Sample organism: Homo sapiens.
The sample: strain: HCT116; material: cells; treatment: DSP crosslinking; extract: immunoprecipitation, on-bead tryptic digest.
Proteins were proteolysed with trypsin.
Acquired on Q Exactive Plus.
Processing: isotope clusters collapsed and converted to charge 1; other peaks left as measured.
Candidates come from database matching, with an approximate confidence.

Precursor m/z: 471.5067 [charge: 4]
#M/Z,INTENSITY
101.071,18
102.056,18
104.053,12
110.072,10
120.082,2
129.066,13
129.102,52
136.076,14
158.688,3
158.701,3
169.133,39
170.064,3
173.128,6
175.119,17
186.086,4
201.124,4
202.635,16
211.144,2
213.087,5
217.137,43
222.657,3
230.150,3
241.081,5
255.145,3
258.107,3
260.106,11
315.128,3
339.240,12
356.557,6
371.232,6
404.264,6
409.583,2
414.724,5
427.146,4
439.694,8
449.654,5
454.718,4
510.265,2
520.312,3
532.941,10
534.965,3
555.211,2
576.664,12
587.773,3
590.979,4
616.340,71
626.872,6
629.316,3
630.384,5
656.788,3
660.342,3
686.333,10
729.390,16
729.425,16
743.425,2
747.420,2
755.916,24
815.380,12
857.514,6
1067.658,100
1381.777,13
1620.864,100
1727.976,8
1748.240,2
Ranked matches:
#1 IMQEEGQPLKLPDTKR [near certain]
Modified residues: none | Chemical formula: C81H139N23O26S | Bonds covered: 9 of 15 | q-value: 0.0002 | Taxon: Homo sapiens | Neutral mass: 1881.998 Da
Interpreted peaks: 101.071 [imm(Q)], 102.056 [imm(E)], 104.053 [imm(M)], 175.119 [y1], 186.086 [int GQ], 202.635 [y3²⁺], 211.144 [int PL], 213.087 [int PD], 217.137 [a2], 230.150 [int TK], 258.107 [int QE], 260.106 [int MQ], 315.128 [int EGQ], 339.240 [int PLK], 356.557 [y9³⁺], 404.264 [y3], 616.340 [y5], 626.872 [y11²⁺], 729.425 [y6], 755.916 [y13²⁺], 857.514 [y7], 1067.658 [y9], 1381.777 [y12], 1620.864 [y14-H2O]